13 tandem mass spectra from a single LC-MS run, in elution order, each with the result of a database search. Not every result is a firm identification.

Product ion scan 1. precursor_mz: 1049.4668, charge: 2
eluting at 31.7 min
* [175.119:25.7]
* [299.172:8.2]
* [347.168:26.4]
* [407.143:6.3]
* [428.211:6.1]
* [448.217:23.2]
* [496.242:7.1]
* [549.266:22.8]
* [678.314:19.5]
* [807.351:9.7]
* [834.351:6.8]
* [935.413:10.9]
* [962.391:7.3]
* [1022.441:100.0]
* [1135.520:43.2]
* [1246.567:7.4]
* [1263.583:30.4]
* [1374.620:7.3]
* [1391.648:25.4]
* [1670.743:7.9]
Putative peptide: no confident match

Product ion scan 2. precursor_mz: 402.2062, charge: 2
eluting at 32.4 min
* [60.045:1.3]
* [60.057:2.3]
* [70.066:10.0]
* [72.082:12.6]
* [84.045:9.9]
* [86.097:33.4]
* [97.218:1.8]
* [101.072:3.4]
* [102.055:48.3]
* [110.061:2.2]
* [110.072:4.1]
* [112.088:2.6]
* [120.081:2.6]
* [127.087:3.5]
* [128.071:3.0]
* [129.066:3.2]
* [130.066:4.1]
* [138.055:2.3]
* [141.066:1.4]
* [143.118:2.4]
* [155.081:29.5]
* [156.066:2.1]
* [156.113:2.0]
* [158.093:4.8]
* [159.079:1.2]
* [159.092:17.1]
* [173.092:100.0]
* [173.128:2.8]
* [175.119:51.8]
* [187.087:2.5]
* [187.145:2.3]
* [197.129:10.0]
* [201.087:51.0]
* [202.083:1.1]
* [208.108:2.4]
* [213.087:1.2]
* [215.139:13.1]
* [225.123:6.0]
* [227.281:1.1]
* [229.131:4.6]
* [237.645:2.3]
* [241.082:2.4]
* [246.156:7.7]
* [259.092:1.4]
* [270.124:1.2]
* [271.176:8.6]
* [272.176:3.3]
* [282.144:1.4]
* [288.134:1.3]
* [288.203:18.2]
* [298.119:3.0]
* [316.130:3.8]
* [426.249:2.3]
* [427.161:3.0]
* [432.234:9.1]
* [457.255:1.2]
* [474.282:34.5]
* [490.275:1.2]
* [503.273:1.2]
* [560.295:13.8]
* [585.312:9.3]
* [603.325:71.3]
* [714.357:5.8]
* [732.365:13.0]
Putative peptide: AENGGSIR - less likely
Labelled peaks: y1 175.119, y2 288.203, y6 603.325, y7 732.365, b2 201.087, y1-NH3 158.093, y2-NH3 271.176, y6-H2O 585.312, y7-H2O 714.357, a2 173.092, int GGS 202.083, immonium S 60.045, immonium E-H2O 84.045, immonium L/I 86.097, immonium E 102.055, immonium R-NH3 112.088

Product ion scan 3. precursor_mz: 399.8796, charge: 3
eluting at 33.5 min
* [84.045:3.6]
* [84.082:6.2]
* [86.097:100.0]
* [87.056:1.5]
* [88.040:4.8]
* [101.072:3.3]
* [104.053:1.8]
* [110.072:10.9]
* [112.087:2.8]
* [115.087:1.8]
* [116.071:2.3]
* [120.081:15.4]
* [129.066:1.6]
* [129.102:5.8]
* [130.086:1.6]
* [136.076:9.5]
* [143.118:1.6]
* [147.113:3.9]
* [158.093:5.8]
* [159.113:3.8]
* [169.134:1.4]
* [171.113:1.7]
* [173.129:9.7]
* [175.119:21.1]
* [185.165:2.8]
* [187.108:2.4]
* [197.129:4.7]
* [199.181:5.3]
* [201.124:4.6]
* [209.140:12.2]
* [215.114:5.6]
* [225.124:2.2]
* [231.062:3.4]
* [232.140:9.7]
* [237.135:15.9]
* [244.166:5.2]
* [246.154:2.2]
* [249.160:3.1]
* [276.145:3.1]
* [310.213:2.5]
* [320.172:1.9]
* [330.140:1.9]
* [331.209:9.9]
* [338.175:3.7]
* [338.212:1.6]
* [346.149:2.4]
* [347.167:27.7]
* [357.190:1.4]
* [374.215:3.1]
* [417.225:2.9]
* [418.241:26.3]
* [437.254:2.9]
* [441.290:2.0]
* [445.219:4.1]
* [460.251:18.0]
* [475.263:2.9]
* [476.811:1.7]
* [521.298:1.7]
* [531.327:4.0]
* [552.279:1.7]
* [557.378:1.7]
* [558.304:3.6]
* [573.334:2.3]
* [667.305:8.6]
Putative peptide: unassigned

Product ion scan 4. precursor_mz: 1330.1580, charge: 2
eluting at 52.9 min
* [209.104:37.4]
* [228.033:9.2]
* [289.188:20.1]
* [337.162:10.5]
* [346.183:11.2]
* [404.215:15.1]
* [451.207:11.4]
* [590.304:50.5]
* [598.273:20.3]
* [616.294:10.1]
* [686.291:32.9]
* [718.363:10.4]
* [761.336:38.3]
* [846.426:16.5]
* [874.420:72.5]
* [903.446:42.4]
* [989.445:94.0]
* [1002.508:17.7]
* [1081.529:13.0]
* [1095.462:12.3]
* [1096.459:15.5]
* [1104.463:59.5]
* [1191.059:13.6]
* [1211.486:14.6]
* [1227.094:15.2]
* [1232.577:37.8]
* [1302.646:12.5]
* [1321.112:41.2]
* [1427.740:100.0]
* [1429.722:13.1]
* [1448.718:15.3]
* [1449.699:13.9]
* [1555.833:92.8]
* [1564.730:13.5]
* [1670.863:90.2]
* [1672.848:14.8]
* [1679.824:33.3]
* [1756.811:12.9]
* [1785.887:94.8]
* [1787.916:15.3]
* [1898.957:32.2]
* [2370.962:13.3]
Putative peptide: none found

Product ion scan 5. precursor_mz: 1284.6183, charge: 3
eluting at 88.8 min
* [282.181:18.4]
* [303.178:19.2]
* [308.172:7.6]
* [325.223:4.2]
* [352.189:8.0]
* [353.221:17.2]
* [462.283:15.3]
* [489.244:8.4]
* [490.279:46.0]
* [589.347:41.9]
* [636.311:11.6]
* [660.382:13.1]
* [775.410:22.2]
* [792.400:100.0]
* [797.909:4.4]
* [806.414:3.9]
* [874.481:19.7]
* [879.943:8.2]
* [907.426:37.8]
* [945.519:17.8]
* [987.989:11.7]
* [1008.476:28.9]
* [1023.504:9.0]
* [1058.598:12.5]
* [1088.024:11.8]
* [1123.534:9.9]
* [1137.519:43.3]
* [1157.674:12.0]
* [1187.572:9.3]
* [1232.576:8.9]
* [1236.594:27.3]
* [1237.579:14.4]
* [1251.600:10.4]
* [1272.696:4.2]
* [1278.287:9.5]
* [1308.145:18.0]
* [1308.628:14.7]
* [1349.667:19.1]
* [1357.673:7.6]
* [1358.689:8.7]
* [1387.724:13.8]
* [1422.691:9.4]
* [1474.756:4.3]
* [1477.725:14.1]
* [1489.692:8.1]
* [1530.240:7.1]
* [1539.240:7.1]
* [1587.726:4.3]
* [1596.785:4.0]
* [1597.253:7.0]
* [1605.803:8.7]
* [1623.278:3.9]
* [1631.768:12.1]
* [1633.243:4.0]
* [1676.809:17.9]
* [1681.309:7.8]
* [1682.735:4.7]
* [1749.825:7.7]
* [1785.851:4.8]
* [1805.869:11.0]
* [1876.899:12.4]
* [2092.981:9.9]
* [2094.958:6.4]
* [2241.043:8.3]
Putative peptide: unidentified

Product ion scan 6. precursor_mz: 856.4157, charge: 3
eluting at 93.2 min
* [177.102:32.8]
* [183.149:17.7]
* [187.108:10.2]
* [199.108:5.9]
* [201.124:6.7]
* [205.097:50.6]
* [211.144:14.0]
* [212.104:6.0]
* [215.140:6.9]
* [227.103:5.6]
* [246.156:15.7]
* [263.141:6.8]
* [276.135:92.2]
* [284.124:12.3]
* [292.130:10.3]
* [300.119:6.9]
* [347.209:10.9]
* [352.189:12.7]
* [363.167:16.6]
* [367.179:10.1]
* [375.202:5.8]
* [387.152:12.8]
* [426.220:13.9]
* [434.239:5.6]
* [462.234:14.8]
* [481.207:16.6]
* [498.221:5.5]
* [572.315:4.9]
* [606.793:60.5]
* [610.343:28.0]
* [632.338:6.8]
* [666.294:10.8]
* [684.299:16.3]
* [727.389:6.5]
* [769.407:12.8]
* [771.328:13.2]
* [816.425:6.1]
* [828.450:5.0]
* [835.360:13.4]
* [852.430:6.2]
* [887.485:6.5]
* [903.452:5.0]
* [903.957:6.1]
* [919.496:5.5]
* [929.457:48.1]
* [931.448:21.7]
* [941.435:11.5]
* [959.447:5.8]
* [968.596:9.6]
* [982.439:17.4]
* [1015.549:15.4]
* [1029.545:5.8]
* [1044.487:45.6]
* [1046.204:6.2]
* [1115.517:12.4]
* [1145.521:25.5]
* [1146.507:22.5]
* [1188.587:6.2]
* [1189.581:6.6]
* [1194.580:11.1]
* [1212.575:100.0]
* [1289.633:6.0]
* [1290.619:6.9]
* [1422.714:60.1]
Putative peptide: no peptide assigned

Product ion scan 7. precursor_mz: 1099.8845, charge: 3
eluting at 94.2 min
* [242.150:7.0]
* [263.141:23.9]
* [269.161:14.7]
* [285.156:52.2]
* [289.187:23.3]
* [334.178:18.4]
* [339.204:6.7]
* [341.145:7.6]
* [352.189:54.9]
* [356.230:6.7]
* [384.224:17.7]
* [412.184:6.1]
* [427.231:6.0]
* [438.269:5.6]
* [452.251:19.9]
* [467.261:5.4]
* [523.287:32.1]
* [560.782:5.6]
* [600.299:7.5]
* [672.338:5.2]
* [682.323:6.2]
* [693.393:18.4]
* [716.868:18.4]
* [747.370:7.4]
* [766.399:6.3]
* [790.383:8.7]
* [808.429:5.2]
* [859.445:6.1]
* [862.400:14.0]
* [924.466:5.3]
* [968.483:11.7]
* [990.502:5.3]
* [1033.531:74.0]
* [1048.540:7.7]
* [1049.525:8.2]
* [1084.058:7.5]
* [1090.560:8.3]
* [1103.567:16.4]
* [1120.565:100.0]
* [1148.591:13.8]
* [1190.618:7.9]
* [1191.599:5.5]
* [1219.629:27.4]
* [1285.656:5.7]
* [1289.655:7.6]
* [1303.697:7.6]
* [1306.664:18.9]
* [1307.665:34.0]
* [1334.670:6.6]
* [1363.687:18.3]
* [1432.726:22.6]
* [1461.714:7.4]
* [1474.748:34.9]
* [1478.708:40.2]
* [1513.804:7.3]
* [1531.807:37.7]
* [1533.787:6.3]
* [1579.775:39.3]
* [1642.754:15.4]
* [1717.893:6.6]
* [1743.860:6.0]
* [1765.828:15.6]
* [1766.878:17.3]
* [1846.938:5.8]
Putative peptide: unassigned
Seems to contain ions of: VGQVTDFDKLSLEVWTDGSVSPQDAVAYAAK (3+), giving b3 285.156, y3 289.187, b4 384.224, y4 452.251, y5 523.287, b6 600.299, y7 693.393, b7 747.370, b8 862.400, y10 1033.531, b10 1103.567, y11 1120.565, y12 1219.629, b12 1303.697, y13 1306.664, y14 1363.687, b13 1432.726, y15 1478.708, b14 1531.807, y17 1765.828

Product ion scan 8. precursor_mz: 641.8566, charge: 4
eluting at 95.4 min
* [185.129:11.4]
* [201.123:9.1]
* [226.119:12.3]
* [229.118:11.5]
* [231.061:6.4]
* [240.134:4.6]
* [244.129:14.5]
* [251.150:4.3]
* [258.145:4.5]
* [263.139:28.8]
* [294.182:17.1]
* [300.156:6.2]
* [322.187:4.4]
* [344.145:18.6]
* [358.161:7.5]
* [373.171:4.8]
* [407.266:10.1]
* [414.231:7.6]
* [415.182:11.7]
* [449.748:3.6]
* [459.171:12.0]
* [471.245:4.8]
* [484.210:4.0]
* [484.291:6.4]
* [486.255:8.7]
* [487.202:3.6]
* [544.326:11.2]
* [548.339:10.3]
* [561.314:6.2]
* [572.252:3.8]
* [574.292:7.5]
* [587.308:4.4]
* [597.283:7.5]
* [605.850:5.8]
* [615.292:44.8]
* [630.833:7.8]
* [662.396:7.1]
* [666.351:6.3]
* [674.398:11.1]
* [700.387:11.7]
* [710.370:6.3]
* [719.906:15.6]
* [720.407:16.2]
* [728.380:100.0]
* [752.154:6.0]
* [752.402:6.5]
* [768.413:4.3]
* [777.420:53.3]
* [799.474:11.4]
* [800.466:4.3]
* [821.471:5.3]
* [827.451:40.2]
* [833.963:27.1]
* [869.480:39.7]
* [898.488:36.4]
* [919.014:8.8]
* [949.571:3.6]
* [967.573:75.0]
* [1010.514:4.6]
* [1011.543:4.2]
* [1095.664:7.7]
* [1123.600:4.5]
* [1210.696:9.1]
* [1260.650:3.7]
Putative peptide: KEDLEIVAINDLDKPAALAHLFK at M+1 - highly likely
Labelled peaks: y2 294.182, y3 407.266, y4 544.326, y7 799.474, y9 967.573, y9++ 484.291, y10 1095.664, y10++ 548.339, y11 1210.696, y11++ 605.850, y12++ 662.396, y13++ 719.906, b2 258.145, b3 373.171, b4 486.255, b5 615.292, b6 728.380, b7 827.451, b7++ 414.231, b8 898.488, b8++ 449.748, y14-NH3++ 768.413, b2-H2O 240.134, b5-H2O 597.283, b6-H2O 710.370, a6 700.387, int AI 185.129, int DL-CO 201.123, int DL 229.118, int DK 244.129, int HL 251.150, int LAH 322.187, int DLD 344.145, int EDL 358.161, int DLEI 471.245, int EDLE 487.202, int PAALAH 561.314, y13++ M+1 720.407

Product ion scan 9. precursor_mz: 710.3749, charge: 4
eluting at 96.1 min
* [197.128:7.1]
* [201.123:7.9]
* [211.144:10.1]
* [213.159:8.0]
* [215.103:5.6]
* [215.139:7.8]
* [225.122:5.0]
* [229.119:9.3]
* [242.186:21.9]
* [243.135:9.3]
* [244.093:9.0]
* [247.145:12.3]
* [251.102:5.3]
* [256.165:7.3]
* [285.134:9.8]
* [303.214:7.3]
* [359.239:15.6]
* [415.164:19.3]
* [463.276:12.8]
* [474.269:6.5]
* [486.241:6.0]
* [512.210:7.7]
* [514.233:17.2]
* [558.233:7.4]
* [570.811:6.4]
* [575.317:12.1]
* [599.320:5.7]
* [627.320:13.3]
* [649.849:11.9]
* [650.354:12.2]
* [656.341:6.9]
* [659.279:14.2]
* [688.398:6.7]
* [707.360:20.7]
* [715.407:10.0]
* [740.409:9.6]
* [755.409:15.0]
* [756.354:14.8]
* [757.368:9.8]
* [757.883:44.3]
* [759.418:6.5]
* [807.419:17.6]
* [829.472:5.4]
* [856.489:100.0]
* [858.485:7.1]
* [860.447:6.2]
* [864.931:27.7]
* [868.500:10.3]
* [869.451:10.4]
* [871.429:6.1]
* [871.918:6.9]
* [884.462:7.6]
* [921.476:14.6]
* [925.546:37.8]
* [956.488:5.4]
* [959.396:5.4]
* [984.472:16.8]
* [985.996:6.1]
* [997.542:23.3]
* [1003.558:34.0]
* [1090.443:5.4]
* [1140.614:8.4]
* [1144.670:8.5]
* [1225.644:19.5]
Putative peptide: no confident match
Seems to contain ions of: LKPGMEVLELDVTNSAHFPALTDALR (4+), giving b2 242.186, y3 359.239, y4 474.269, y5 575.317, b6 656.341, y6 688.398, b7 755.409, y8 856.489, b8 868.500, b9 997.542, y9 1003.558, y10 1140.614, b11 1225.644

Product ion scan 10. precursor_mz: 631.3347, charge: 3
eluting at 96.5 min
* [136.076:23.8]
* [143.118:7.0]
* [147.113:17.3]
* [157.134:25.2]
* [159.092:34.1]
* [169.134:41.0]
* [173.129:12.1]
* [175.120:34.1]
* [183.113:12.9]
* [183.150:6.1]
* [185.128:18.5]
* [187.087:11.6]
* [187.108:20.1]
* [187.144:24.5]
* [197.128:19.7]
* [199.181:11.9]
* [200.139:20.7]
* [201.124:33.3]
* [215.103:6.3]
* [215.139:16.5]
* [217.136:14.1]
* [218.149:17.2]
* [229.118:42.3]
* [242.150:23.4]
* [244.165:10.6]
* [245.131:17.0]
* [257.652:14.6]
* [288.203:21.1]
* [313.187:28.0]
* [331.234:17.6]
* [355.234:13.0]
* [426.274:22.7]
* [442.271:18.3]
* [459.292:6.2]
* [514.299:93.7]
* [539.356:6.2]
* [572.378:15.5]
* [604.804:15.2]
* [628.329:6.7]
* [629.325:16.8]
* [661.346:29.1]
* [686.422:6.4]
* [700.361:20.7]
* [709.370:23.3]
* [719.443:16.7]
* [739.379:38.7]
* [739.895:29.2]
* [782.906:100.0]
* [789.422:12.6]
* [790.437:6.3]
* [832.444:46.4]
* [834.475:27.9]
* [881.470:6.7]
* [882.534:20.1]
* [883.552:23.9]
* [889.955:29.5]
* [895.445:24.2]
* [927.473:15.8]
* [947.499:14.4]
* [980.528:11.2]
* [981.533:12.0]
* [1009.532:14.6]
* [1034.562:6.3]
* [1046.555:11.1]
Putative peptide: LDVSGVLSVFRDEATGAR - highly likely
Labelled peaks: y1 175.120, y11++ 604.804, y12++ 661.346, y15++ 782.906, y16++ 832.444, y17++ 889.955, b2 229.118, b13++ 709.370, b13-H2O++ 700.361, a2 201.124
Looks chimeric with: ALQLLQPLGQVHTVDVLADPEIR (4+), giving b2 185.128, y2 288.203, b3 313.187, b4 426.274, y4 514.299, b5 539.356, y5 629.325

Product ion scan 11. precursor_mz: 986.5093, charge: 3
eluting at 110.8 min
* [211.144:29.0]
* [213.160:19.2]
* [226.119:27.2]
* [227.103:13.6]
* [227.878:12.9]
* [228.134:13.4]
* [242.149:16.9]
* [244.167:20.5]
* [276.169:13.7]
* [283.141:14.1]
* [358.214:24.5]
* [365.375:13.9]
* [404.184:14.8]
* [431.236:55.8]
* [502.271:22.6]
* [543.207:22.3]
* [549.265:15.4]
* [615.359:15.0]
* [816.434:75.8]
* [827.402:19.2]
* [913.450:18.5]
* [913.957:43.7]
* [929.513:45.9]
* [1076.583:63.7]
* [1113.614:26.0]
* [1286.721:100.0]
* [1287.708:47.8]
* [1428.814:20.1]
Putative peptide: unidentified

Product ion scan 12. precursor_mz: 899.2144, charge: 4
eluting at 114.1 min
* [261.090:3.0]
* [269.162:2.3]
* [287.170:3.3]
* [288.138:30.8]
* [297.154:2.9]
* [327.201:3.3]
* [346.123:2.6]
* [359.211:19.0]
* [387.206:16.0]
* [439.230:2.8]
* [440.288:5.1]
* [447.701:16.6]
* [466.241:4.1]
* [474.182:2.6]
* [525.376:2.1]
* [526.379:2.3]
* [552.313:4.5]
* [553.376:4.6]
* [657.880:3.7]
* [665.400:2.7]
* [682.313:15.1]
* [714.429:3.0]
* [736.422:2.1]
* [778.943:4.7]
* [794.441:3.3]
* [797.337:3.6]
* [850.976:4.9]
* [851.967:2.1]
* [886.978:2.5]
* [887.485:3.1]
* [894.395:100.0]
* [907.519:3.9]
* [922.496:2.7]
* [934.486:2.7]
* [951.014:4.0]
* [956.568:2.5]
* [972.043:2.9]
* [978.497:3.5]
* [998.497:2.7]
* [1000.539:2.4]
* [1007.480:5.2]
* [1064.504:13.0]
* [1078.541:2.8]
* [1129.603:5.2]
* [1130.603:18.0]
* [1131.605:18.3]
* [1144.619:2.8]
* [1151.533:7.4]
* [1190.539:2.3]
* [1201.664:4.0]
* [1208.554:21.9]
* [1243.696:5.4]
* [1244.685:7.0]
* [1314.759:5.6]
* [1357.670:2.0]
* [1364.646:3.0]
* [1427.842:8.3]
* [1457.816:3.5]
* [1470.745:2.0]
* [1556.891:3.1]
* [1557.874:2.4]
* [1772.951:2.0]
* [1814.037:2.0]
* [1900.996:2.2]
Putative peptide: unknown

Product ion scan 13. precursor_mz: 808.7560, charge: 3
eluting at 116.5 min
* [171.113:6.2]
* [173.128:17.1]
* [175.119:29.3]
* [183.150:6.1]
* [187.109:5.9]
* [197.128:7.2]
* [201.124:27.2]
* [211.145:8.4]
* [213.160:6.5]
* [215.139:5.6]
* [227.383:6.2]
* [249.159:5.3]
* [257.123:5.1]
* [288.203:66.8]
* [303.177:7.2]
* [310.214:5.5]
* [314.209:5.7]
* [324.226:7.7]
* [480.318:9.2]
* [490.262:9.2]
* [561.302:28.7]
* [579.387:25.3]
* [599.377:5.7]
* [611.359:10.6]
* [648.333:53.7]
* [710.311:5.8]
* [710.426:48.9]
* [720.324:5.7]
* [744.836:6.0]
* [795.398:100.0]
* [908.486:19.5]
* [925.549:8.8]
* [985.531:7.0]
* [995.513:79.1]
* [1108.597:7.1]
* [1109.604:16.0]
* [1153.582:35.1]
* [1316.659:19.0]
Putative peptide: no peptide assigned

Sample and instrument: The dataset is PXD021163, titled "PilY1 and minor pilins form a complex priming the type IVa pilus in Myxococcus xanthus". The sample was taken from Myxococcus xanthus DK 1622. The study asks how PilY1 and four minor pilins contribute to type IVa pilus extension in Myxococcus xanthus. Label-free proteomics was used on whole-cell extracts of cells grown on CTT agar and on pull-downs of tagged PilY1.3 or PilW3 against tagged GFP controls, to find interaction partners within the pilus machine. Protease: trypsin. Acquisition instrument: Q Exactive.